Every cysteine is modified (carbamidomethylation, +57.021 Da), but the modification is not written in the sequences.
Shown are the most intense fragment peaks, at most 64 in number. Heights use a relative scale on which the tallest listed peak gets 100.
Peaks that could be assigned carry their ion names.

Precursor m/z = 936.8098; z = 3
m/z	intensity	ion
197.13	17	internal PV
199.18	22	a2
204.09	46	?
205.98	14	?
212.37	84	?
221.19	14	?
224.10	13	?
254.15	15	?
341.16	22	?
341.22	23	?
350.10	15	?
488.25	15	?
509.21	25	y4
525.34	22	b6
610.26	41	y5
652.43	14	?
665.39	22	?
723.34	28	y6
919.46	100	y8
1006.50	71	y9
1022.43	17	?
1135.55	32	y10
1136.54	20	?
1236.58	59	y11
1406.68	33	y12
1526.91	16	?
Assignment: LLAAGVVSAMVCMVK[+42.0106]TESPVLTSSCR
Confidence: 90%
Theoretical neutral mass: 2807.4054 Da
Precursor error: +0.8 ppm
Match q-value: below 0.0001
Source protein: Protein unc-45 homolog A (UNC45A, Q9H3U1)
Organism: Homo sapiens
Measured neutral mass: 2807.408 Da
Residues whose order the peaks leave open: L1-V6, V7-V14, P19-V20, S23-R26

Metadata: Sample organism: Homo sapiens. Cleaved with trypsin. The experiment used Q Exactive HF as its mass spectrometer.